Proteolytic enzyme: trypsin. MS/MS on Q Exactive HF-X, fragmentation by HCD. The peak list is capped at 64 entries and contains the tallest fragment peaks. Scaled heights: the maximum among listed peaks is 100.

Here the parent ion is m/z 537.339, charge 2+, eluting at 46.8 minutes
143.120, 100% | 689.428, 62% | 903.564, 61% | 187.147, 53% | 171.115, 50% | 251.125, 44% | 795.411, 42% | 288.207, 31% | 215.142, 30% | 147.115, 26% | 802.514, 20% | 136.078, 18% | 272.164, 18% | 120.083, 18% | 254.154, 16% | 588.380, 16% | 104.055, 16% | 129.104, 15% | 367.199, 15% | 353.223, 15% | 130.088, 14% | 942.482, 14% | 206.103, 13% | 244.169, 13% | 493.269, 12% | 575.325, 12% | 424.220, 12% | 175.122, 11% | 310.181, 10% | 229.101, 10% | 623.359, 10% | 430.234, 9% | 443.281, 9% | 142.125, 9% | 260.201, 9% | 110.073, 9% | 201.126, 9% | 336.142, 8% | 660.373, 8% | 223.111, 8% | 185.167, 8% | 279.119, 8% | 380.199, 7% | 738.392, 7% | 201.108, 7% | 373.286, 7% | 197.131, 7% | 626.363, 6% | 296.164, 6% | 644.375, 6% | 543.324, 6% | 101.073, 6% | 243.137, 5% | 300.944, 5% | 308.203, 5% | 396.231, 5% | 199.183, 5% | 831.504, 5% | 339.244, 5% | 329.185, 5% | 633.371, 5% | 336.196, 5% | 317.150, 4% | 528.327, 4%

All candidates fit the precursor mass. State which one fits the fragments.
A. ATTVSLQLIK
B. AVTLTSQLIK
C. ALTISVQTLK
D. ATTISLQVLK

Candidate B.

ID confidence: 0.99
Marked peaks: 101.073 -> imm(Q), 129.104 -> y1-H2O, 130.088 -> y1-NH3, 143.120 -> a2, 147.115 -> y1, 171.115 -> b2, 187.147 -> int. TL-CO, 197.131 -> int. TL-H2O, 201.126 -> int. VT, 215.142 -> int. TL, 244.169 -> a3, 254.154 -> b3-H2O, 260.201 -> y2, 272.164 -> b3, 317.150 -> int. TSQ, 329.185 -> int. SQL, 373.286 -> y3, 430.234 -> int. LTSQ, 443.281 -> y8-H2O++, 588.380 -> y5, 689.428 -> y6, 802.514 -> y7, 903.564 -> y8